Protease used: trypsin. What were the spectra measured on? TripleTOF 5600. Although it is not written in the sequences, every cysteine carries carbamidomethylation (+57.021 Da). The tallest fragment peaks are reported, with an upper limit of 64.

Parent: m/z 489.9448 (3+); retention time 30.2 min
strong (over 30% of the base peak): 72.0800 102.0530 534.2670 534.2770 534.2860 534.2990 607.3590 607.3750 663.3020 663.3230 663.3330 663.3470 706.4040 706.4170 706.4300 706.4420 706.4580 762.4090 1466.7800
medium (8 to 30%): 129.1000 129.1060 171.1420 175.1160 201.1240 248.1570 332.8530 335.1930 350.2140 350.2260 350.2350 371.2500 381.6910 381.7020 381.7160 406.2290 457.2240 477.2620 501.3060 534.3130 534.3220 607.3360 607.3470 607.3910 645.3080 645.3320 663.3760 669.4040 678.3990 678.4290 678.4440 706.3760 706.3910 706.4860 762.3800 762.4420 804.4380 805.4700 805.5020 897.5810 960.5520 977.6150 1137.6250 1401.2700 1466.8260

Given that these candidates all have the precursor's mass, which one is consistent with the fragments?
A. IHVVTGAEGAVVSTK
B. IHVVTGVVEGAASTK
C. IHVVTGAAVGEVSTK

Result: B, IHVVTGVVEGAASTK.

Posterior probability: 0.99
Assigned peaks: 248.1570: y2 | 335.1930: y3 | 406.2290: y4 | 477.2620: y5 | 534.2860: y6 | 663.3330: y7 | 762.4090: y8 | 381.7020: y8(2+) | 350.2140: b3 | 607.3590: b6 | 706.4300: b7 | 805.5020: b8 | 645.3320: y7-H2O | 678.4290: a7 | 72.0800: imm V